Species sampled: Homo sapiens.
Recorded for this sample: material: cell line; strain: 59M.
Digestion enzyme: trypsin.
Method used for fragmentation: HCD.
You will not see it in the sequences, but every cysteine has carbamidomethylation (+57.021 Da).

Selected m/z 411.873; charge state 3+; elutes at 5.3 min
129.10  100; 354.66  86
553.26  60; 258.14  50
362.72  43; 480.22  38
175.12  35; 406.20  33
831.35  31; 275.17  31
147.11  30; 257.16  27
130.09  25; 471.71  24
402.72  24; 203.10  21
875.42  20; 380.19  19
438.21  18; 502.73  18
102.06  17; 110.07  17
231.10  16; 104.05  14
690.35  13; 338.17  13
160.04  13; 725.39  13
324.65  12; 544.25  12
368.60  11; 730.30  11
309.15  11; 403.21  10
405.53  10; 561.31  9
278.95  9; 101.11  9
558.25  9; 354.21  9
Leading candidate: KTEAEERDQK, probability 0.99
Matched intensity: 54% | Backbone bonds with an ion: 6 of 9 | Source protein: Protein RRP5 homolog (PDCD11, Q14690) | Protein positions: 1421-1430 | Species: Homo sapiens
Annotated peaks:
- a1, 101.11
- Imm-E, 102.06
- y1-H2O, 129.10
- y1-NH3, 130.09
- y1, 147.11
- y2-H2O, 257.16
- y2-NH3, 258.14
- y2, 275.17
- y5^2+, 338.17
- parent-NH3^3+, 406.20
- y7^2+, 438.21
- b8-NH3^2+, 471.71
- b8^2+, 480.22
- y8^2+, 502.73
- b9^2+, 544.25
- y9^2+, 553.26
- y7, 875.42